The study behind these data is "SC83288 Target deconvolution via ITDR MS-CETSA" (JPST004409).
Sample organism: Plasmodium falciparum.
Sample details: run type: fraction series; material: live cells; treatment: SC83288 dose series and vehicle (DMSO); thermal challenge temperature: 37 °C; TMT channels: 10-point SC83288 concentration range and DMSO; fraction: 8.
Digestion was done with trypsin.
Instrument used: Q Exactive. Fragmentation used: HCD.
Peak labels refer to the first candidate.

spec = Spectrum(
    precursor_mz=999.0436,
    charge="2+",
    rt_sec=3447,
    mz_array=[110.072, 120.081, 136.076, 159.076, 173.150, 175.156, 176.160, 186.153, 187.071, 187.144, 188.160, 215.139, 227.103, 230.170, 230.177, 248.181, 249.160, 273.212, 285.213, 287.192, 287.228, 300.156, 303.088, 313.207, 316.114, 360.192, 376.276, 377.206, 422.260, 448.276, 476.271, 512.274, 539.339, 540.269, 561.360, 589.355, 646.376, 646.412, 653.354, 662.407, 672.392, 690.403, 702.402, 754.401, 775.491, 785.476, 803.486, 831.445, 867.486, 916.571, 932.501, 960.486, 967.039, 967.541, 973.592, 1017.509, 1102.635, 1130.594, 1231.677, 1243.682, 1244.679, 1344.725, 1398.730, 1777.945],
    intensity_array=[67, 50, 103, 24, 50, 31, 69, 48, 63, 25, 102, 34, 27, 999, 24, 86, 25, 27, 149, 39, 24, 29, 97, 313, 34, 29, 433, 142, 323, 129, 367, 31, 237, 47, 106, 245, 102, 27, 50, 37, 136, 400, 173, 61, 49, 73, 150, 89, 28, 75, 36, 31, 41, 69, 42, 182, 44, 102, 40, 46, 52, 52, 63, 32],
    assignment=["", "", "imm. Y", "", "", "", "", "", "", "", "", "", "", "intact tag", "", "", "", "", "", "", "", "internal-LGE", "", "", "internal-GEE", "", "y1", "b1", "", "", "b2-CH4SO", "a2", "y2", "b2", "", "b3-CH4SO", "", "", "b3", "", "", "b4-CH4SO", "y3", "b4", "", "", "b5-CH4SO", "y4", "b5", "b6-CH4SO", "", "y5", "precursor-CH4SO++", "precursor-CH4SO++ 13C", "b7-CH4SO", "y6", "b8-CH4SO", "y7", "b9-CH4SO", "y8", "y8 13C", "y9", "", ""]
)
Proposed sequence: [+229.1629]-M[+15.9949]YLTILGEEYYK[+229.1629] - 99%
Mods: a TMT 6/10/11-plex tag on the N-terminus, oxidation on M1 and a TMT 6/10/11-plex tag on K12
Theoretical neutral mass: 1996.0633 Da
Error: +4.7 ppm
Protein match: Aminopeptidase N (M1AAP, O96935)
Residues: 589-600
Taxon: Plasmodium falciparum
Residues whose order the peaks leave open: none